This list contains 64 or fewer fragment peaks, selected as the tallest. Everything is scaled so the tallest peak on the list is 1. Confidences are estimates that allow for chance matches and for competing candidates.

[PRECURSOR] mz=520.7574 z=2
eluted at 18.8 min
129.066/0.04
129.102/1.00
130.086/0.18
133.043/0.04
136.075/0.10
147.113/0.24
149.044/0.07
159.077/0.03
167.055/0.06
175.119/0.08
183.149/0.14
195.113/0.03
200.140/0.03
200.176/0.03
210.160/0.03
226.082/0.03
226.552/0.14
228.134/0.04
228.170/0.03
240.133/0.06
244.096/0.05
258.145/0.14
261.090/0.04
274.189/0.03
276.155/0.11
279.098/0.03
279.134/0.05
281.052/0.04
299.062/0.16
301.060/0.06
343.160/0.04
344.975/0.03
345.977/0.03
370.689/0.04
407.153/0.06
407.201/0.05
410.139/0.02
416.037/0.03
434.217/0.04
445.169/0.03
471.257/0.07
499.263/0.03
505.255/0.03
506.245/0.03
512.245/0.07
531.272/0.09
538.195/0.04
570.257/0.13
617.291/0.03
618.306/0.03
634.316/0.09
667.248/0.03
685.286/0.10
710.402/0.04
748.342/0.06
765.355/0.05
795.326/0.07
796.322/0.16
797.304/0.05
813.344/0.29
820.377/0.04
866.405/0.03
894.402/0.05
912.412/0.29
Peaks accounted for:
129.102 → y1-H2O
130.086 → y1-NH3
136.075 → imm(Y)
147.113 → y1
200.140 → internal-VQ-CO
200.176 → a2
210.160 → b2-H2O
228.134 → internal-VQ
228.170 → b2
258.145 → y2-H2O
261.090 → internal-ME
276.155 → y2
279.098 → internal-DY
343.160 → internal-VQD
407.153 → internal-QDY
410.139 → internal-DYM
471.257 → b4
512.245 → prec-NH3^2+
538.195 → internal-QDYM
570.257 → y4
617.291 → b5-NH3
634.316 → b5
685.286 → y5
765.355 → b6
795.326 → y6-H2O
796.322 → y6-NH3
813.344 → y6
866.405 → a7
894.402 → b7
912.412 → y7
Leading candidate: KVQDYMEK (near certain)
PTMs: none
Calculated monoisotopic mass: 1039.5008 Da
Intensity explained: 67%
Backbone bonds with an ion: 7 of 7
From protein: Amidohydrolase (CBS1_09760, A0ABX5QU55)
Observed mass: 1039.500 Da
Cleavage: one end was not made by the enzyme
Residues whose order the peaks leave open: none

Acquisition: Species: Fervidobacterium changbaicum. Sample conditions: strain: CBS-1; genome: CP026721. The enzyme used for digestion was trypsin. Mass spectrometer used: Orbitrap Exploris 480.